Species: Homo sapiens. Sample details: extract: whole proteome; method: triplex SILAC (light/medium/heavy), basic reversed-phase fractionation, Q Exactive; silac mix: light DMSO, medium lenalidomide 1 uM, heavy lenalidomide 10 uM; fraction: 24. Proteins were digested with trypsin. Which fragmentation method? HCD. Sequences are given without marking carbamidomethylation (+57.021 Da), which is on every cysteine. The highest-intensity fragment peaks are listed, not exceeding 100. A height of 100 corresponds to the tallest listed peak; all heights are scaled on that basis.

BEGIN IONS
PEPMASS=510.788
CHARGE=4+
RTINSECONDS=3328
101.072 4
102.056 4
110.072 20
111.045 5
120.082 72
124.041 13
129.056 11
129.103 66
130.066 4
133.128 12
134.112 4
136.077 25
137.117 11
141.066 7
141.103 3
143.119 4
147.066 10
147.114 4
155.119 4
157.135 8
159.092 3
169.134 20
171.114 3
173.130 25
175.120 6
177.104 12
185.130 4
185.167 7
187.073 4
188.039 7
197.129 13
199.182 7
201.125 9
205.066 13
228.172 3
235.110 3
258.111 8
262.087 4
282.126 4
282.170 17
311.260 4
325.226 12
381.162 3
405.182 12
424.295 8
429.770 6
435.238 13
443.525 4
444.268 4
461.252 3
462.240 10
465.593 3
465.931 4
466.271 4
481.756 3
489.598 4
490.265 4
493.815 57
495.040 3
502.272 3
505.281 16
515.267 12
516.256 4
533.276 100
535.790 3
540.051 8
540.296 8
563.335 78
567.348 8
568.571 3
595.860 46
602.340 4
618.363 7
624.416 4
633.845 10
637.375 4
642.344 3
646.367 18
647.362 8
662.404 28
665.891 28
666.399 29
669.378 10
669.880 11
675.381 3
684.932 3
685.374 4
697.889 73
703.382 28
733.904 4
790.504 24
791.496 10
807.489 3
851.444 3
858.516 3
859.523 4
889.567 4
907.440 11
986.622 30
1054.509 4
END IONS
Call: KFGEAIGM[Oxidation]GFPVKVPYRK
Confidence in the match: 99%
Alternative assignments: n/a
Elemental formula: C96H150N24O23S
Theoretical neutral mass: 2039.1026 Da
Explained intensity: 72%
Bond coverage: 12 of 17
From protein: General transcription factor II-I (GTF2I, P78347)
Location: 879-896
Species: Homo sapiens
Neutral mass: 2039.123 Da
Residues the ladder does not order: K1-E4, P15-R17
What each peak is: 102.056 [immonium E], 120.082 [immonium F], 129.103 [y1-H2O], 136.077 [immonium Y], 143.119 [int(IG-CO)], 147.114 [y1], 157.135 [int(AI-CO)], 169.134 [int(PV-CO)], 171.114 [int(IG)], 185.130 [int(AI)], 187.073 [int(GE)], 197.129 [int(PV)], 205.066 [int(GM[Oxidation])], 228.172 [int(VK)], 258.111 [int(GEA)], 262.087 [int(GM[Oxidation]G)], 282.170 [y4^2], 325.226 [int(PVK)], 405.182 [int(FGEA)], 424.295 [int(PVKV)], 462.240 [b4], 465.593 [y12^3], 465.931 [y12^3 iso1], 493.815 [y8^2], 505.281 [a5], 515.267 [b5-H2O], 533.276 [b5], 563.335 [y4], 567.348 [y9^2], 595.860 [y10^2], 618.363 [a6], 637.375 [y11-CH4SO^2], 646.367 [b6], 662.404 [y5], 665.891 [y12-CH4SO^2], 669.378 [y11^2], 669.880 [y11^2 iso1], 685.374 [b7-H2O], 697.889 [y12^2], 703.382 [b7], 790.504 [y6], 889.567 [y7], 907.440 [b9], 986.622 [y8], 1054.509 [b10]